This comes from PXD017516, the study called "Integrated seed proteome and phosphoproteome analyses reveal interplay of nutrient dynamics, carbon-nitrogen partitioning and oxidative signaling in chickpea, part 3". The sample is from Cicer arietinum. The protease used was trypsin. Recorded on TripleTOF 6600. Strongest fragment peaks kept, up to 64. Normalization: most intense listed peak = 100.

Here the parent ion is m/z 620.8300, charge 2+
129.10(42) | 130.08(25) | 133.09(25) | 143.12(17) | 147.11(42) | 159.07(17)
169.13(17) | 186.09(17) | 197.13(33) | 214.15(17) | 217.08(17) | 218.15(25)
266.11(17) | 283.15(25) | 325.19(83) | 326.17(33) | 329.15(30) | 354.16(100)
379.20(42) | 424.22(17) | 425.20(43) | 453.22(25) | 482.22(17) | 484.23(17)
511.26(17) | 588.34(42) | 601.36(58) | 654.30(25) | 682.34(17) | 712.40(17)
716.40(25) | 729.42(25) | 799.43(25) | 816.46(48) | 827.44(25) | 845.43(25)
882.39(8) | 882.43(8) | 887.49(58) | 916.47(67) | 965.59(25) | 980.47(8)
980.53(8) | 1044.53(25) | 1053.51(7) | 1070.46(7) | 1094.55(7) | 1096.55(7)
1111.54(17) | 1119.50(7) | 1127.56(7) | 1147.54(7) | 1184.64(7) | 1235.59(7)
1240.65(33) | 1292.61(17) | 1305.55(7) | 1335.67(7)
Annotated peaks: y1-H2O at 129.10, y1-NH3 at 130.08, y1 at 147.11, a3 at 326.17, b3 at 354.16, b4 at 425.20, y6 at 601.36, y7-NH3 at 712.40, y7 at 729.42, y8-NH3 at 799.43, y8 at 816.46, y9 at 887.49, b11 at 1094.55, p at 1240.65
Proposed sequence: (-17.03)-QELASQGNVAIK - fairly confident, 90%
PTMs: cyclisation to pyroglutamate on the N-terminus | Elemental formula: C53H89N15O19 | Precursor error: -0.4 ppm | Matched intensity: 39% | Bond coverage: 5 of 11 | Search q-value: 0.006 | Organism: Cicer arietinum | Observed mass: 1239.645 Da | Residues whose order the peaks leave open: Q1-L3, G7-I11